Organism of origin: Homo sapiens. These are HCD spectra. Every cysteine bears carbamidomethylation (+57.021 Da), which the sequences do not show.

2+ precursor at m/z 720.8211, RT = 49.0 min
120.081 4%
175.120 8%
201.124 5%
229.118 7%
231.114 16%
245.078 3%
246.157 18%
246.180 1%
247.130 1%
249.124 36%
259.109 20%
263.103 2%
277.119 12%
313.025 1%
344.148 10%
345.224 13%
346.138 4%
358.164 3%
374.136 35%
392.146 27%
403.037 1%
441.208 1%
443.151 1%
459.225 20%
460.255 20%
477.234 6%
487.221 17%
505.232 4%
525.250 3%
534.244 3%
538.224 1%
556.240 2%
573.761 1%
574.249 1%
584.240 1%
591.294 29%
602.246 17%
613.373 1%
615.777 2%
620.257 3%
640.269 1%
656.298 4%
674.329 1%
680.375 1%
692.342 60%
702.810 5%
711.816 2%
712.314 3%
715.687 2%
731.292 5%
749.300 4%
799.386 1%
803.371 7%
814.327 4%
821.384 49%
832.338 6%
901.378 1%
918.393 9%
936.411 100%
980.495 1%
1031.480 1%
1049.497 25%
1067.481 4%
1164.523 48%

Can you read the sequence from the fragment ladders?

The neutral mass of the precursor (m/z 720.8211, 2+) is 1439.628 Da.

Series: y; read from: C-terminus; start: water plus a proton (19.018):
y1 175.120: +156.102 = R
y2 246.157: +71.037 = A
y3 345.224: +99.067 = V
y4 460.255: +115.031 = D
y5 591.294: +131.039 = M
y6 692.342: +101.048 = T
y7 821.384: +129.042 = E
y8 936.411: +115.027 = D
y9 1049.497: +113.086 = L/I
y10 1164.523: +115.026 = D
Spacing between the final y ion and MH+: 276.11 = a gap, perhaps E + F

The b-ion series, read from the N-terminus, with a start of 1.007 (one proton):
b2 277.119: +276.112 = a gap, perhaps E + F
b3 392.146: +115.027 = D
b4 505.232: +113.086 = L/I
b5 620.257: +115.025 = D
b6 749.300: +129.043 = E

Sequence with mass gaps: {276.112}DLDETMDVAR. L is written for L/I.

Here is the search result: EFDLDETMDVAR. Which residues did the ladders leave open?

276.112: EF, 276.111 by calculation
Peptide mass: 1439.624 Da (calculated).

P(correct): 99%
Annotation:
| m/z | ion |
|---|---|
| 120.081 | imm. F |
| 175.120 | y1 |
| 201.124 | int(DL-CO) |
| 229.118 | int(DL) |
| 245.078 | int(DE) |
| 246.157 | y2 |
| 249.124 | a2 |
| 259.109 | b2-H2O |
| 263.103 | int(FD) |
| 277.119 | b2 |
| 344.148 | int(DLD) |
| 345.224 | y3 |
| 358.164 | int(LDE) |
| 374.136 | b3-H2O |
| 392.146 | b3 |
| 460.255 | y4 |
| 477.234 | a4 |
| 487.221 | b4-H2O |
| 505.232 | b4 |
| 525.250 | y9 2+ |
| 573.761 | y10-H2O 2+ |
| 574.249 | y10-NH3 2+ |
| 591.294 | y5 |
| 602.246 | b5-H2O |
| 620.257 | b5 |
| 656.298 | y11 2+ |
| 674.329 | y6-H2O |
| 692.342 | y6 |
| 711.816 | precursor-H2O 2+ |
| 712.314 | precursor-NH3 2+ |
| 731.292 | b6-H2O |
| 749.300 | b6 |
| 803.371 | y7-H2O |
| 821.384 | y7 |
| 832.338 | b7-H2O |
| 918.393 | y8-H2O |
| 936.411 | y8 |
| 1031.480 | y9-H2O |
| 1049.497 | y9 |
| 1164.523 | y10 |